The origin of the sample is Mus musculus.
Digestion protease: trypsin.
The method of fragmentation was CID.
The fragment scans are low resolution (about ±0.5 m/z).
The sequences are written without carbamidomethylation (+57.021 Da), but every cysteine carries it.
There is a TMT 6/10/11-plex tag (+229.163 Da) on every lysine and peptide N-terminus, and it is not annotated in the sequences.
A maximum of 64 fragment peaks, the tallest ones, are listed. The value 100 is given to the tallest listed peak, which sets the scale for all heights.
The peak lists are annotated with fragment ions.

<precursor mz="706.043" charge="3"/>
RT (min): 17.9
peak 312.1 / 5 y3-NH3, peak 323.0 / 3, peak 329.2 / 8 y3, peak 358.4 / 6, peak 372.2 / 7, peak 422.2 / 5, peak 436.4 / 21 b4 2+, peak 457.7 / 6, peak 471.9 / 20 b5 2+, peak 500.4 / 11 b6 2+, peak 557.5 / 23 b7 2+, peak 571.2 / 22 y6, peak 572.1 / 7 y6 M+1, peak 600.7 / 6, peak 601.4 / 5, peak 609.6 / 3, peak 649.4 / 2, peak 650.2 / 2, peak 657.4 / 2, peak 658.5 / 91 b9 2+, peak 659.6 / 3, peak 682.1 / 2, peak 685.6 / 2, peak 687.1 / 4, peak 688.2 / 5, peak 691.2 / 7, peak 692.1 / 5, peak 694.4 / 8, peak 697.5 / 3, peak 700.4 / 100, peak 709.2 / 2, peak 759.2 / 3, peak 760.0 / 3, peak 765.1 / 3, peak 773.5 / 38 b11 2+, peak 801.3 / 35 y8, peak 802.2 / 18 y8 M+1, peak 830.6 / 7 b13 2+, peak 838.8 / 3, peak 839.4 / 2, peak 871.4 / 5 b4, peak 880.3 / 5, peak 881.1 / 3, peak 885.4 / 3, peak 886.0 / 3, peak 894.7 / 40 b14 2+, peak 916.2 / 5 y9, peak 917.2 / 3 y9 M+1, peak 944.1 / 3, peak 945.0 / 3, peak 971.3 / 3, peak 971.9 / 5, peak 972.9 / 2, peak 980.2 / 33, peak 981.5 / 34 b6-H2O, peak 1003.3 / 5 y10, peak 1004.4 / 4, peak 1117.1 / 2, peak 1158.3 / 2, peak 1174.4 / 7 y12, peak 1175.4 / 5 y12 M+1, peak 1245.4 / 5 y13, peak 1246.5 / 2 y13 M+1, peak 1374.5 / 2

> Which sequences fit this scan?
KGVQAGNSDTEGGQPGR (99%)

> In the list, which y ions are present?
y3, y6, y8, y9, y10, y12 and y13.